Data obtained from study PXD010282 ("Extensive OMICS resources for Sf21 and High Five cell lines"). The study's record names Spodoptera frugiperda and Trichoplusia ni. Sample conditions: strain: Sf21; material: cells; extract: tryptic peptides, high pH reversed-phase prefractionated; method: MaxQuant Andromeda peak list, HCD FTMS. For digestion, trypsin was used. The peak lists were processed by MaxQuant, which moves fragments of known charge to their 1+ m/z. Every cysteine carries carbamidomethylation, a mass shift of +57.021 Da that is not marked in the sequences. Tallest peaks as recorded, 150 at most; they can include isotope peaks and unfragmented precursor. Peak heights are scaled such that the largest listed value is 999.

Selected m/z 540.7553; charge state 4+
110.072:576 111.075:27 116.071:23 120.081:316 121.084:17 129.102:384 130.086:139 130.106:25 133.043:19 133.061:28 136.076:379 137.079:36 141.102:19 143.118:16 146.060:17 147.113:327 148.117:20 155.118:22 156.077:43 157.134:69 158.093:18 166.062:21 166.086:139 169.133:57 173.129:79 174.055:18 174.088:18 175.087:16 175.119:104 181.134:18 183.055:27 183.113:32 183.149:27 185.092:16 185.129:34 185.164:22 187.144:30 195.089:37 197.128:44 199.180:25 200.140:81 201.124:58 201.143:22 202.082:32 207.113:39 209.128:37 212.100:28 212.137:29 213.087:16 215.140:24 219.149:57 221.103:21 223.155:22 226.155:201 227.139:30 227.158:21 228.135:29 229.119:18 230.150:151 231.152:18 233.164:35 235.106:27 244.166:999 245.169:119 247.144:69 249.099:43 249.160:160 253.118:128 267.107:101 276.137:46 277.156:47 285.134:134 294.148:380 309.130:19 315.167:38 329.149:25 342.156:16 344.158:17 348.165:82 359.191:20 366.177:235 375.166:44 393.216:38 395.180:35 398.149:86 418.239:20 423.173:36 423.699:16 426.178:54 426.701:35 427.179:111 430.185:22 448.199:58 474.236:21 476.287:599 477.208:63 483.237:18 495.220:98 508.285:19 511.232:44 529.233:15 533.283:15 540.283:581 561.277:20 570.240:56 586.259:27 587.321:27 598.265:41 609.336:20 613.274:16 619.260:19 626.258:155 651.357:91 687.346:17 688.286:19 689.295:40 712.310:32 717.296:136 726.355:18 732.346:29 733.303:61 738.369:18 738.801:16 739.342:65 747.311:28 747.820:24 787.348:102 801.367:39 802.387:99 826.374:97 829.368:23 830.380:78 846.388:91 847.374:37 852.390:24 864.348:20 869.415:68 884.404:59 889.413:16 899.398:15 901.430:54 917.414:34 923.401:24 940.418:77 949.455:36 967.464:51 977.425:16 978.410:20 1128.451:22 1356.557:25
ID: IYFHGNNMNSLMEHIDPK [0.90]
Mods: none; Calculated mass: 2158.9928 Da; Mass error: -0.3 ppm; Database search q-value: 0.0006; Order not shown by the fragments: I1-Y2, F3-H4, G5-N6, N9-L11, M12-E13, H14-I15
Fragment assignments:
m/z 110.07: immonium H
m/z 111.08: immonium H+i
m/z 120.08: immonium F
m/z 121.08: immonium F+i
m/z 129.10: y1-H2O
m/z 130.09: y1-NH3
m/z 130.11: y1-H2O+i
m/z 136.08: immonium Y
m/z 137.08: immonium Y+i
m/z 147.11: y1
m/z 148.12: y1+i
m/z 226.16: y2-H2O
m/z 227.14: y2-NH3
m/z 227.16: y2-H2O+i
m/z 244.17: y2
m/z 245.17: y2+i
m/z 249.16: a2
m/z 277.16: b2
m/z 309.13: HGN internal
m/z 315.17: NSL internal
m/z 342.16: FHG internal
m/z 359.19: y3
m/z 366.18: HID internal
m/z 398.15: MEH internal
m/z 423.17: HGNN internal
m/z 423.70: b7²⁺
m/z 426.70: y7-NH3²⁺
m/z 448.20: YFH internal
m/z 483.24: y8-NH3²⁺
m/z 495.22: EHID internal
m/z 511.23: LMEH internal
m/z 533.28: a4
m/z 561.28: b4
m/z 609.34: y5
m/z 732.35: b6
m/z 829.37: b7-NH3
m/z 846.39: b7
m/z 852.39: y7-NH3
m/z 869.42: y7
m/z 977.43: b8